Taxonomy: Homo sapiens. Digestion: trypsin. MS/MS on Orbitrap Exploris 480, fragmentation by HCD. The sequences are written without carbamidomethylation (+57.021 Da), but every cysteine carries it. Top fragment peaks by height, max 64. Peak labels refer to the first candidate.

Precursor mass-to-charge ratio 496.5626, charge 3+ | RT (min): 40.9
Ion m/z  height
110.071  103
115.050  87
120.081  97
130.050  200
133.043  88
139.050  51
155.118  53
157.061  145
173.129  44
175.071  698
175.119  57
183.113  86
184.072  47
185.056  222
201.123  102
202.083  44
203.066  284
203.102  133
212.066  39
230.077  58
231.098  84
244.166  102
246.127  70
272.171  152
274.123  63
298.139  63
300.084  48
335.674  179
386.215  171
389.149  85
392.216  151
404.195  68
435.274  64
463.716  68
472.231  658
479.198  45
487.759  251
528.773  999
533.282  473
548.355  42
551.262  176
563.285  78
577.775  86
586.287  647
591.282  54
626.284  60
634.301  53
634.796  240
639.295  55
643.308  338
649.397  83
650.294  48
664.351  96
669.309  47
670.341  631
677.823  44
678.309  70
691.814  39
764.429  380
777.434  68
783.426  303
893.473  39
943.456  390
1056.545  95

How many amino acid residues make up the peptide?
It has 12 residues.

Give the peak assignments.
y1 175.119
y2 272.171
y3 386.215
y4 533.282
y5 670.341
y5(2+) 335.674
y6 783.426
y6(2+) 392.216
y7 943.456
y7(2+) 472.231
y8 1056.545
y8(2+) 528.773
y9(2+) 586.287
y10(2+) 643.308
b2 203.066
y7-NH3(2+) 463.716
y9-NH3(2+) 577.775
y10-NH3(2+) 634.796
y11-H2O(2+) 677.823
y11-NH3(2+) 678.309
b2-H2O 185.056
b3-NH3 300.084
a2 175.071
int(SN-H2O) 184.072
int(SN) 202.083
int(NN(deam)) 230.077
int(LC-CO) 246.127
int(LC) 274.123
int(N(deam)LC) 389.149
immonium H 110.071
immonium F 120.081
immonium C(cam) 133.043

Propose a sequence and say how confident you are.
{"DSNN(deam)LCLHFNPR": "85%", "DSN(deam)NLCLHFNPR": "10%"}